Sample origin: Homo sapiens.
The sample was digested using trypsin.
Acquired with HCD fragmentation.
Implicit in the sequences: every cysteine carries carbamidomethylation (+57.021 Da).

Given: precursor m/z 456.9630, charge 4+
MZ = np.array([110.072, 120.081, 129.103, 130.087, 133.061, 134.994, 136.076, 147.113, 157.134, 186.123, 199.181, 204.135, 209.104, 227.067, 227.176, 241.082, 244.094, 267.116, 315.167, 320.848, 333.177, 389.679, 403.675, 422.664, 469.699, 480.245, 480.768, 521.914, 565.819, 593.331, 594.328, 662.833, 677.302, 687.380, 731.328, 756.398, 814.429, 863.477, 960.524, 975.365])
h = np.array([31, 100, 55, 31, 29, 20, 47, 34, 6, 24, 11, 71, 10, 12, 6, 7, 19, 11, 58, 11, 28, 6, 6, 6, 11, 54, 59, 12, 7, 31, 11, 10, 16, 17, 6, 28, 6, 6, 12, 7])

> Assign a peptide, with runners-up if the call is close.
DQEEGKNHMYLFEGK (99%)

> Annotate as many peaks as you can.
147.113: y1 +K
204.135: y2 +G
333.177: y3 +E
480.245: y4 +F
593.331: y5 +L
756.398: y6 +Y
244.094: b2 +DQ
469.699: b8 2+
129.103: y1-H2O
130.087: y1-NH3
186.123: y2-H2O
315.167: y3-H2O
227.067: b2-NH3
110.072: imm(H)
120.081: imm(F)
136.076: imm(Y)

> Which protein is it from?
Chromodomain-helicase-DNA-binding protein 1-like (CHD1L, Q86WJ1), residues 564 to 578.

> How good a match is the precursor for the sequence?
Calculated m/z: 456.9610; error: +4.4 ppm.

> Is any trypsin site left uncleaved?
Yes: after K6 (1 in all).